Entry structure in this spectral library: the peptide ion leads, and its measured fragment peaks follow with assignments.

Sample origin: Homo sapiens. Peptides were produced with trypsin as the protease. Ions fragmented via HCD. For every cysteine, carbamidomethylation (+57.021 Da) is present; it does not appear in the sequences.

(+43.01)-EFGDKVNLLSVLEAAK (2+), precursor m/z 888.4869
129.102 (100) y1-H2O
289.187 (61) y3
1057.626 (52) y10
218.150 (48) y2
173.056 (43) b1
717.414 (43) y7
531.314 (43) y5
418.230 (41) y4
147.113 (41) y1
320.124 (40) b2
830.499 (33) y8
1156.695 (32) y11
448.219 (31) internal-FGDK
400.219 (22) y4-H2O
564.788 (21) b10-H2O++
120.081 (21) imm. F
244.129 (21) internal-DK
243.134 (20) internal-LE
130.086 (20) y1-NH3
283.140 (19)
226.119 (19)
1128.569 (18) b10-H2O
943.582 (17) y9
774.415 (17)
802.456 (17) y15++
719.335 (16) b6
314.171 (13) internal-LEA
630.382 (13) y6
509.308 (13)
547.288 (13)
573.793 (12) b10++
866.978 (12)
833.378 (12) b7
614.322 (12) b11-H2O++
200.140 (12) y2-H2O
946.464 (12) b8
145.061 (11) a1
301.151 (11) internal-GDK
658.319 (11)
642.898 (11) y12++
676.330 (11)
879.968 (10) precursor-NH3++
292.096 (10)
702.309 (10) b6-NH3
249.124 (9)
530.278 (9) b9++
857.974 (9)
701.323 (8) b6-H2O
473.735 (8) b8++
974.534 (8)
175.119 (8)
661.331 (8)
1073.600 (7)
1126.551 (7)
430.209 (7)
527.319 (7)
410.240 (7)
529.276 (7)
259.108 (7)
377.146 (7) b3
327.203 (7) internal-VNL
304.133 (7)
341.218 (7) internal-NLL
213.160 (7) internal-VL
Confidence: secure

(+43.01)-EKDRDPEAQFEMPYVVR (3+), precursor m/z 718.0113
633.372 (100) y5
764.412 (50) y6
893.455 (49) y7
1040.523 (45) y8
129.102 (23)
317.189 (22) y5++
687.305 (19) b5
175.119 (19) y1
120.081 (18) imm. F
136.076 (14) imm. Y
536.319 (13) y4
984.437 (12) b8
277.118 (12) internal-FE
298.140 (11) internal-PEA
227.103 (11) internal-PE
373.256 (10) y3
913.396 (10) b7
644.299 (9)
173.056 (9) b1
360.192 (9) internal-PYV
1112.500 (9) b9
1168.579 (8) y9
288.203 (8)
261.123 (8) internal-PY
1151.560 (8) y9-NH3
501.235 (8)
616.344 (8) y5-NH3
670.277 (7) b5-NH3
492.722 (6) b8++
200.103 (6) internal-AQ
941.431 (6)
875.436 (6) y7-H2O
199.108 (6) internal-PE-CO
462.214 (6)
896.375 (5) b7-NH3
575.788 (5) y9-H2O++
145.061 (5) a1
233.128 (5) internal-PY-CO
626.289 (5)
1095.472 (5) b9-NH3
479.731 (5)
249.124 (5) internal-FE-CO
1239.623 (5) y10
535.250 (5)
231.112 (4)
147.113 (4)
470.729 (4)
870.395 (4)
274.188 (4) y2
990.486 (4) y16++
548.239 (4) b9-NH3++
375.236 (4)
228.135 (4)
223.108 (4)
240.134 (4)
926.438 (4) y15++
169.134 (4)
388.150 (4)
1069.488 (4)
226.119 (4)
426.196 (4) internal-PEAQ
684.288 (4)
556.751 (4) b9++
1388.610 (4) b11
Confidence: secure

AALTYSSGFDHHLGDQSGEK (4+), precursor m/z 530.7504
800.854 (100) y15++
237.124 (76) internal-TY-CO
115.087 (73) a2
136.076 (53) imm. Y
143.082 (48) b2
757.337 (48) y14++
882.887 (47) y16++ M+1
882.386 (37) y16++
187.144 (33) internal-LT-CO
215.139 (26) internal-LT
833.401 (20) y8
932.907 (19) y17++
265.118 (19) internal-TY
713.823 (19) y13++
720.318 (19) y7
554.263 (18) y10++
791.849 (18) y15-H2O++
110.072 (16) imm. H
142.123 (14)
223.108 (13)
971.462 (11) y9 M+1
420.209 (11) y4
970.459 (11) y9
157.134 (11) internal-AL-CO
548.267 (10) y5
211.144 (9)
748.332 (9) y14-H2O++
147.113 (9) y1
873.379 (9) y16-H2O++
763.938 (9)
622.609 (8)
937.901 (8)
256.165 (8) b3
304.269 (7)
129.102 (5) y1-H2O
169.134 (5)
588.591 (4) y16+++
612.277 (4) y11++ M+1
924.403 (4) y17-NH3++
197.129 (4) internal-LT-H2O
120.081 (4) imm. F
631.248 (4)
611.776 (4) y11++
1108.517 (4)
357.214 (4) b4
582.924 (4)
185.129 (4) internal-AL
616.270 (3)
515.330 (3)
360.193 (3)
352.150 (3) y7-NH3++
152.107 (3)
125.108 (3)
685.811 (3)
619.597 (3)
622.276 (3) y17+++
2004.788 (3)
576.914 (3)
516.218 (3)
130.086 (3) y1-NH3
1107.518 (3) y10
881.389 (2)
276.156 (2) y2
258.098 (2)
Confidence: secure